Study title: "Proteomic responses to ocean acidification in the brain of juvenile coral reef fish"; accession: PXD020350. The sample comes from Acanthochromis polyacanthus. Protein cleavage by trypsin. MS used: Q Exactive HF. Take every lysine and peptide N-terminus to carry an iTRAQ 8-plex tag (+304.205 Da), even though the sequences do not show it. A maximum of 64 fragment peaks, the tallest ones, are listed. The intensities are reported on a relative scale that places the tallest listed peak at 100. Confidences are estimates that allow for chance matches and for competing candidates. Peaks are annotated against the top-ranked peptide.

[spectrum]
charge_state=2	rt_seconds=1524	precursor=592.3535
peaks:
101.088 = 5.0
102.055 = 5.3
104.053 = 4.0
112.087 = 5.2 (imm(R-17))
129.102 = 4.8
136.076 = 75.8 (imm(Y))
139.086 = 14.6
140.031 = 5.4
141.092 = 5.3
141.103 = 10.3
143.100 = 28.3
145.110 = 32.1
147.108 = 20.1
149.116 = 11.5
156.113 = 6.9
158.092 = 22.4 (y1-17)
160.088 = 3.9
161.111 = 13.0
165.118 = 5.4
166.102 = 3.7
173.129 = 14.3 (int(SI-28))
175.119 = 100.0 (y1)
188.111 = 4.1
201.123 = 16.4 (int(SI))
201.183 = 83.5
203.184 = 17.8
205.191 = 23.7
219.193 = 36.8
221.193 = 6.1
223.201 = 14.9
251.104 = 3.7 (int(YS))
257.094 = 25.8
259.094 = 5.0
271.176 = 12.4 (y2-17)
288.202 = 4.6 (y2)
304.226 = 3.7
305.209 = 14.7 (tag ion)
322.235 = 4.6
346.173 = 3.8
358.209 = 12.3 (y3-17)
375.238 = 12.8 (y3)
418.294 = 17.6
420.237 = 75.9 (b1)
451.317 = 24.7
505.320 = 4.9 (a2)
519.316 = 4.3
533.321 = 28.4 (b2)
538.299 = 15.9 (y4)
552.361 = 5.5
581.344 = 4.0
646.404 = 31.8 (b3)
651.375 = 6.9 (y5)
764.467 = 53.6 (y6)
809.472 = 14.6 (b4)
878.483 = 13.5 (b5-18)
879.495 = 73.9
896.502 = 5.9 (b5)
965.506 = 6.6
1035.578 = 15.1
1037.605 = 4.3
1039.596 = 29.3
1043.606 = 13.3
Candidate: DLLYSIR
ID confidence: almost certain, 99%
Elemental formula: C47[13C]7H90N13[15N]O15; Monoisotopic mass: 1182.6915 Da; Error: +0.8 ppm; Bond coverage: 6 of 6; Measured neutral mass: 1182.692 Da; Order taken from the database: none